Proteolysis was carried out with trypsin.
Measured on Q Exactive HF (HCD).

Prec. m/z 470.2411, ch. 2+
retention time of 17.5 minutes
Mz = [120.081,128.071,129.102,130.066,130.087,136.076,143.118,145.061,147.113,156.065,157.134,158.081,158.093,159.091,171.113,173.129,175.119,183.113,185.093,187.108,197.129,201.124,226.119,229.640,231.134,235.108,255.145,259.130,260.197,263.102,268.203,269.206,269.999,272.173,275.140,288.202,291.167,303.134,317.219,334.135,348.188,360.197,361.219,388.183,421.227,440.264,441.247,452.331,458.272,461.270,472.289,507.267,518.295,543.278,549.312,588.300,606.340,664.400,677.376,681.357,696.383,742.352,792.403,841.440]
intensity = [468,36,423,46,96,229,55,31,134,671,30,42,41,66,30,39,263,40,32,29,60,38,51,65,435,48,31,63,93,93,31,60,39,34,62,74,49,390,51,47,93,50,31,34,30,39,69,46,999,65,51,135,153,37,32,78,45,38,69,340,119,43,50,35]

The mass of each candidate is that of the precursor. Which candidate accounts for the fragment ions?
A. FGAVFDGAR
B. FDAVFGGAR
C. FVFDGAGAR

B
Counting the matched b and y ions gives 2 for A, 8 for B and 2 for C.

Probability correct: 90%
Fragment annotation: imm(F) at 120.081, y1-NH3 at 158.093, y1 at 175.119, a2 at 235.108, b2 at 263.102, b3 at 334.135, y4 at 360.197, y8-NH3++ at 388.183, y5 at 507.267, y6 at 606.340, y7 at 677.376, y8 at 792.403